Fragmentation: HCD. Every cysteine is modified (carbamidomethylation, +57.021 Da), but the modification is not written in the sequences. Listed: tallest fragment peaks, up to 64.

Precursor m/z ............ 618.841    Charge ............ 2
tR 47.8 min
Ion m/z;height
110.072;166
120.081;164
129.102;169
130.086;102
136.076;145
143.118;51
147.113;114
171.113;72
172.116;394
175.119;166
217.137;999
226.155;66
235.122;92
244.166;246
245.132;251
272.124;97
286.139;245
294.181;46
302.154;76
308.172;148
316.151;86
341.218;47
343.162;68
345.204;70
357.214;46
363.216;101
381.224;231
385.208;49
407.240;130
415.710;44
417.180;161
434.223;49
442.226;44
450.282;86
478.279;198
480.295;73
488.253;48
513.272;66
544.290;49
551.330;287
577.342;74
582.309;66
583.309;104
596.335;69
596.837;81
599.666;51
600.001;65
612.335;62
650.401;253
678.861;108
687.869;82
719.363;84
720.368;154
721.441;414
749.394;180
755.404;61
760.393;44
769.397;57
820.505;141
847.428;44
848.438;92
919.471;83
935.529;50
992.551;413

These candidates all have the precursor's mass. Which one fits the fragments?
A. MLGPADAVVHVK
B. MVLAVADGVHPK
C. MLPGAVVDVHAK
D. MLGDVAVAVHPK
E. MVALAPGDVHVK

It's D: MLGDVAVAVHPK. Matched b and y ions by option: 5 for A, 4 for B, 3 for C, 13 for D and 3 for E.

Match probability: 99%
Peak identities:
mz,ion
147.113,y1
244.166,y2
381.224,y3
480.295,y4
551.330,y5
650.401,y6
721.441,y7
820.505,y8
935.529,y9
992.551,y10
245.132,b2
302.154,b3
417.180,b4
129.102,y1-H2O
130.086,y1-NH3
226.155,y2-H2O
363.216,y3-H2O
488.253,b10-H2O²⁺
217.137,a2
143.118,internal LG-CO
171.113,internal LG
272.124,internal GDV
286.139,internal LGD
308.172,internal AVH
341.218,internal VAVA
343.162,internal GDVA
385.208,internal LGDV
407.240,internal VAVH
110.072,imm. H